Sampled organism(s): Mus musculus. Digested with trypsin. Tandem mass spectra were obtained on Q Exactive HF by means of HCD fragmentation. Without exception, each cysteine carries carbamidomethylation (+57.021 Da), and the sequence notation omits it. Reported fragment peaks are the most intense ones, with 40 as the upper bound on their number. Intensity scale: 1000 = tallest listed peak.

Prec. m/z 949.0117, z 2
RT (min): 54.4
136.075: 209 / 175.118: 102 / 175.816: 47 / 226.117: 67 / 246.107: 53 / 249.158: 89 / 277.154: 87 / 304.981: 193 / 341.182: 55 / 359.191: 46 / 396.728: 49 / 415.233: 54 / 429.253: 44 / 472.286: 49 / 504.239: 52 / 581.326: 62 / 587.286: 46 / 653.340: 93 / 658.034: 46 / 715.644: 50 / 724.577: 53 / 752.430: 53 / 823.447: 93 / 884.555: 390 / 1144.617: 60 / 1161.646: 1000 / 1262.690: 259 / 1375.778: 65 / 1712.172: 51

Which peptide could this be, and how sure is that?
IYSGTLTPQLAVHNINR (very high)

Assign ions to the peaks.
136.075 -> Imm-Y, 175.118 -> y1, 226.117 -> internal PQ, 246.107 -> internal SGT, 249.158 -> a2, 277.154 -> b2, 359.191 -> internal SGTL, 504.239 -> b5-H2O, 581.326 -> y10²⁺, 653.340 -> y5, 823.447 -> y7, 1144.617 -> y10-NH3, 1161.646 -> y10, 1262.690 -> y11, 1375.778 -> y12

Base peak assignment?
m/z 1161.646 is y10: the last 10 residues (PQLAVHNINR), charge 1+.

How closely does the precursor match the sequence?
Compared with the calculated m/z (949.0181), the error amounts to -6.8 ppm.

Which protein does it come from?
Ribosome-releasing factor 2, mitochondrial (Gfm2, Q8R2Q4), residues 388 to 404.

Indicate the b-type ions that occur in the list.
b2.